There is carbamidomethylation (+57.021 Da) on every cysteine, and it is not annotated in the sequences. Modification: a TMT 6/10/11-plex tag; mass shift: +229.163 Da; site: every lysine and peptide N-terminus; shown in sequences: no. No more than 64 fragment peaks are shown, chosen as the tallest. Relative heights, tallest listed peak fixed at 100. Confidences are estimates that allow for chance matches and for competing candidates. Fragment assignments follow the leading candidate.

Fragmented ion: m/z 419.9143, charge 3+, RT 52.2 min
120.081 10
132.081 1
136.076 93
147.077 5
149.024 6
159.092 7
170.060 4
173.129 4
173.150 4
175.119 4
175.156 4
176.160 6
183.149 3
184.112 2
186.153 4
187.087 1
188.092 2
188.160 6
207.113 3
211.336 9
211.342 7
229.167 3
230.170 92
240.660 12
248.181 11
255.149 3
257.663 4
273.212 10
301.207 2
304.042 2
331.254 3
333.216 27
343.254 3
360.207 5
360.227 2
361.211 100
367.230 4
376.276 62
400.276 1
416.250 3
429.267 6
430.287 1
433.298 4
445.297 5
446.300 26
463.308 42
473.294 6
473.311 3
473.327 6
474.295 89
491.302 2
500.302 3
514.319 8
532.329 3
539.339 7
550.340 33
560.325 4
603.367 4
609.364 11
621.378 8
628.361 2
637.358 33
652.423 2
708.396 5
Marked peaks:
* 376.276 = y1 +K
* 463.308 = y2 +S
* 550.340 = y3 +S
* 621.378 = y4 +A
* 361.211 = b1 +M
* 474.295 = b2 +I
* 637.358 = b3 +Y
* 708.396 = b4 +A
* 445.297 = y2-H2O
* 532.329 = y3-H2O
* 603.367 = y4-H2O
* 333.216 = a1
* 446.300 = a2
* 609.364 = a3
* 136.076 = Imm-Y
* 230.170 = whole tag
Candidate: MIYASSK - confident, 99%
Modified residues: only the fixed ones | Calculated monoisotopic mass: 1256.7204 Da | Precursor mass error: +0.5 ppm | Share of listed intensity explained: 75% | Order not shown by the fragments: none

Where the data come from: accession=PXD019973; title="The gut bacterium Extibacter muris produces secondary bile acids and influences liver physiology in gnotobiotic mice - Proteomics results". Material from Mus musculus was analysed. Sample conditions: material: liver. Proteolysis was carried out with trypsin. Measurements were performed with Q Exactive HF as the instrument.